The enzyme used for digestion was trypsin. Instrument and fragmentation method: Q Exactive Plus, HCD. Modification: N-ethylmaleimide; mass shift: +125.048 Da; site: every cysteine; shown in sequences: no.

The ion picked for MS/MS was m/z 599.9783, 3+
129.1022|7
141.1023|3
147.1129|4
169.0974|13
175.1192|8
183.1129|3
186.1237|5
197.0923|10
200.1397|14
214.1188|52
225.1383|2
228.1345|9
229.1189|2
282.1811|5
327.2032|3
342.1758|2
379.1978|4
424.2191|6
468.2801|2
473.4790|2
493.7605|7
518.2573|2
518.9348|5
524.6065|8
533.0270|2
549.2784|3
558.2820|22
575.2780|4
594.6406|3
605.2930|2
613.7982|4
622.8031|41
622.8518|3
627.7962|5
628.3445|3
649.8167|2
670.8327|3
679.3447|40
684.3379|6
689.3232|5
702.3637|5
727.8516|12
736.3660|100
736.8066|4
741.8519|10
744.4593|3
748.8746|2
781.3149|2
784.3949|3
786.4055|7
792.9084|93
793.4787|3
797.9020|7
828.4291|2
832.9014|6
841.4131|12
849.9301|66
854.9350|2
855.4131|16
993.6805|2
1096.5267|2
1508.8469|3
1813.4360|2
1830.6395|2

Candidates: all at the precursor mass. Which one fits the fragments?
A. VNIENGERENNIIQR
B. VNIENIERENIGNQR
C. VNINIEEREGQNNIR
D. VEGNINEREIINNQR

The answer is C.

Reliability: almost certain
Matched peaks:
  736.3660 y12^2
  792.9084 y13^2
  849.9301 y14^2
  214.1188 b2
  622.8031 y10^2
  679.3447 y11^2
  558.2820 y9^2
  200.1397 internal-NI-CO
  727.8516 y12-NH3^2
  841.4131 y14-NH3^2
  197.0923 b2-NH3
  228.1345 internal-NI
  175.1192 y1
  493.7605 y8^2
  684.3379 y6-NH3
  424.2191 b4-NH3
  186.1237 a2
  613.7982 y10-H2O^2
  784.3949 y13-NH3^2
  670.8327 y11-NH3^2
  327.2032 b3
  549.2784 b9^2
  342.1758 internal-NIN